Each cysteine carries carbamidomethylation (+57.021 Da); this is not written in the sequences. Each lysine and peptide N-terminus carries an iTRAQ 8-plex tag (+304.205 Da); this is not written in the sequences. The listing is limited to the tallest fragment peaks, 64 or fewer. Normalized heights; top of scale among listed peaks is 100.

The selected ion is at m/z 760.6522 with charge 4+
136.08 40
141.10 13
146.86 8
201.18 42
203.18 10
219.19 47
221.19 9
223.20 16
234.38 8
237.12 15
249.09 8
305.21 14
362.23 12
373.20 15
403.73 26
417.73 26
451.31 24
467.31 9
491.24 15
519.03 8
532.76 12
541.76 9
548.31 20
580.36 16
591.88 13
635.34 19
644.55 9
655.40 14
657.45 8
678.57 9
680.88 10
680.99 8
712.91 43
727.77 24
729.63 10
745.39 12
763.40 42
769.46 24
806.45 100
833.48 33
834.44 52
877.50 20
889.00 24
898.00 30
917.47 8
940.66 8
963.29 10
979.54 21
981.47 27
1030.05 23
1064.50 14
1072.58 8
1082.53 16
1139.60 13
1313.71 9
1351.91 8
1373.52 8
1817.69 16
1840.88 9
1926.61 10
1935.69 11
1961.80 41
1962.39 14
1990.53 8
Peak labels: {"451.31": "y1", "580.36": "y2", "806.45": "y4", "403.73": "y4^2", "877.50": "y5", "655.40": "y6^2", "712.91": "y7^2", "769.46": "y8^2", "833.48": "y9^2", "898.00": "y10^2", "979.54": "y11^2", "1030.05": "y12^2", "362.23": "b1", "548.31": "b2", "635.34": "b3", "763.40": "b4", "834.44": "b5", "981.47": "b6", "1082.53": "b7", "889.00": "y10-H2O^2", "745.39": "b4-H2O", "917.47": "b6-CH4SO", "1064.50": "b7-H2O", "249.09": "internal M[Oxidation]T", "136.08": "Y immonium", "305.21": "tag ion"}
Suggested sequence: GWSQAM[Oxidation]TYEQIDKAPEEK [confident, 99%]
Chemical formula: C113[13C]21H211N32[15N]3O42S
Error: +0.3 ppm
Explained intensity: 57%
Order taken from the database: P15-E16

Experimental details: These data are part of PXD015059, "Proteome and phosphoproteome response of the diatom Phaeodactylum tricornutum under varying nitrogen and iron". The specimen is from Phaeodactylum tricornutum. Conditions of this sample: material: cells; fraction: fraction 2. The instrument used was LTQ Orbitrap Velos.